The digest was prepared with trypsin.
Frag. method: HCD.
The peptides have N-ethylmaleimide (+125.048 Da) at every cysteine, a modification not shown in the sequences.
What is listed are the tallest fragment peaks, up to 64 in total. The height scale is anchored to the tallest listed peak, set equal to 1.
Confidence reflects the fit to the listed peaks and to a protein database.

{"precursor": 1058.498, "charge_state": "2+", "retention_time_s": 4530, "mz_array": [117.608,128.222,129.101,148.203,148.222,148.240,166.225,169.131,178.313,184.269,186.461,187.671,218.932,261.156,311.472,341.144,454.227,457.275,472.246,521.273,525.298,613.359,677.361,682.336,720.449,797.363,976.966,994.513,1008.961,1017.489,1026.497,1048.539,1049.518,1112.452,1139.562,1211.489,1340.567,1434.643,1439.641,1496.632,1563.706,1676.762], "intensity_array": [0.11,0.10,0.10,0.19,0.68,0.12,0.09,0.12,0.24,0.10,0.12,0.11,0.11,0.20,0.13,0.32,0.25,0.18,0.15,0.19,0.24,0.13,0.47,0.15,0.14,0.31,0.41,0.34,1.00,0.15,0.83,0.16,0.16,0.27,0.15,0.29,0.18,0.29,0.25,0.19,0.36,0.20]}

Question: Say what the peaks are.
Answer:
129.101,y1-H2O
169.131,a2
261.156,y2
341.144,internal PGGE
454.227,internal PGGEI
457.275,y4-CH4SO
521.273,y4
613.359,y6-CH4SO
677.361,y6
682.336,b7
797.363,b8
976.966,y18-CH4SO++
1008.961,y18++
1026.497,precursor-CH4SO++
1112.452,b10
1434.643,y12
1439.641,b13
1496.632,b14
1563.706,y13
1676.762,y14

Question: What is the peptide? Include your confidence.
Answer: VPGGEIEDSCVLDGVM(ox)LNK (0.99)

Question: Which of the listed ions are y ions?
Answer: y2, y4, y6, y12, y13, y14 and y18.

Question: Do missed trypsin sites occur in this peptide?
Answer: No.

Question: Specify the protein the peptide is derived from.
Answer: T-complex protein 1 subunit gamma (AAT19DRAFT_15715, A0A2T0A4M0, Rhodotorula toruloides), residues 202 to 220; number of other genes with the same peptide: 3.

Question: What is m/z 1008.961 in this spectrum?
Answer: m/z 1008.961 = y18++; the last 18 residues (PGGEIEDSCVLDGVMLNK), charge 2+.